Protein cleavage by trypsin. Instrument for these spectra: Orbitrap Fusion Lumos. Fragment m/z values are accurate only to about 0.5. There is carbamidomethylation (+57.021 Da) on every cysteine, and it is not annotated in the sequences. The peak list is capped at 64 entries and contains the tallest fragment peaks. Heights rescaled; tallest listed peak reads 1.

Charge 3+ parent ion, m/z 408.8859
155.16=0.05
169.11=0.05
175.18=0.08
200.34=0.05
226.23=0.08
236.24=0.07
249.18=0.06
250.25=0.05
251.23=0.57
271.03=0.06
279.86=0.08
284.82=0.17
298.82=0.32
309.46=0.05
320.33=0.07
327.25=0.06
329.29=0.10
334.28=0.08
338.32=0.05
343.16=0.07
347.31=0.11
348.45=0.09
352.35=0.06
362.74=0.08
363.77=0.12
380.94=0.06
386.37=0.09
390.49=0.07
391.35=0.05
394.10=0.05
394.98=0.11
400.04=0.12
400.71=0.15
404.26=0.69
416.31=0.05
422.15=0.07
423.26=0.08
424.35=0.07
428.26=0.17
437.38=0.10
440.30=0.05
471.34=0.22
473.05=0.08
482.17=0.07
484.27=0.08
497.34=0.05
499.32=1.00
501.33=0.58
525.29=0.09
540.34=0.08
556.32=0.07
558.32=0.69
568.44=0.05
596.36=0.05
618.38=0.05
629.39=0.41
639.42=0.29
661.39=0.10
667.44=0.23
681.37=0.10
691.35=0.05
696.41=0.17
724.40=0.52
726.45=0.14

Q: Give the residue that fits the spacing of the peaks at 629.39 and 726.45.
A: The peaks are 97.06 apart, matching proline (P) with residue mass 97.05.

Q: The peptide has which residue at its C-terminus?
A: R (arginine).

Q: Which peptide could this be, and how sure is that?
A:
* GRDVAPAGPGATR | confident, 99%

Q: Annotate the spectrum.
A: 175.18 is y1+, 251.23 is y5++, 279.86 is y6++, 298.82 is b6++, 329.29 is b3+, 334.28 is b7++, 347.31 is y3+, 362.74 is b8++, 363.77 is y8++, 404.26 is y4+, 428.26 is b4+, 471.34 is a5+, 484.27 is y5-NH3+, 499.32 is b5+, 501.33 is y5+, 540.34 is y6-H2O+, 558.32 is y6+, 596.36 is b6+, 629.39 is y7+, 667.44 is b7+, 724.40 is b8+, 726.45 is y8+

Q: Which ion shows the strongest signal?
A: Ion: b5+. m/z: 499.32. Corresponds to the first 5 residues (GRDVA), charge 1+.

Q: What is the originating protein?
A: Pre-B-cell leukemia transcription factor-interacting protein 1 (PBXIP1, A0A6J0U484), residues 150 to 162.